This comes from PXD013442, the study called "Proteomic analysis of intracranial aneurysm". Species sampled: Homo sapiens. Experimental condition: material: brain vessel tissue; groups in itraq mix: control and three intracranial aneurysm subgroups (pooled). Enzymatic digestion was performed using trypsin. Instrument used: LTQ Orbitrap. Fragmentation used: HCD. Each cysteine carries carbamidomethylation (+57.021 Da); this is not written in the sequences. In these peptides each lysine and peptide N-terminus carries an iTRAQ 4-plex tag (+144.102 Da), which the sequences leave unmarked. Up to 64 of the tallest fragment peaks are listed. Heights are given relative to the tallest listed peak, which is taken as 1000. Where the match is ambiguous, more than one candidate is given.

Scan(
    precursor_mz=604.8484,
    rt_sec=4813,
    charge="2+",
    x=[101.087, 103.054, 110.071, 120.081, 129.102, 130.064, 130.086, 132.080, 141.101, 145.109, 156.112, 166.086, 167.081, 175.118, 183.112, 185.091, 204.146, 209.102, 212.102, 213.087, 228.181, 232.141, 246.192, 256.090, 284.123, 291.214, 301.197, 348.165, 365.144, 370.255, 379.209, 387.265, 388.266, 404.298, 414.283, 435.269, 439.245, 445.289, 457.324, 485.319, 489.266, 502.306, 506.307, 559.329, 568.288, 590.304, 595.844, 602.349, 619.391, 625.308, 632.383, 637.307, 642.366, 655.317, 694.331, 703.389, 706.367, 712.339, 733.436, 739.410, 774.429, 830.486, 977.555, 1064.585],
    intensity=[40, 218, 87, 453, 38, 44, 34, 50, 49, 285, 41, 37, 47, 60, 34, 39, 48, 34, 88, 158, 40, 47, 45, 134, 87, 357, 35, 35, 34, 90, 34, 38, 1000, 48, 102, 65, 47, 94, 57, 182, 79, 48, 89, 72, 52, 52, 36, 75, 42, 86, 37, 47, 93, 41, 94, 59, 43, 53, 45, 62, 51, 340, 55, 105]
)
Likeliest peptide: SFPNLAFIR
Certainty: 0.99
Alternatives: nothing close
Modifications: only the fixed ones
Formula: C55[13C]3H89N14[15N]O13
Theoretical neutral mass: 1207.6835 Da
Explained intensity: 28%
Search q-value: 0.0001
Organism: Homo sapiens
Order taken from the database: F7-I8
Ions assigned: imm F 120.081; y7 830.486; intact tag 145.109; y4 506.307; y3 435.269; y1 175.118; b5 703.389; y8 977.555; b4 590.304; b6 774.429; a1 204.146; b1 232.141; y6 733.436; y5 619.391; prec-H2O++ 595.844; b2 379.209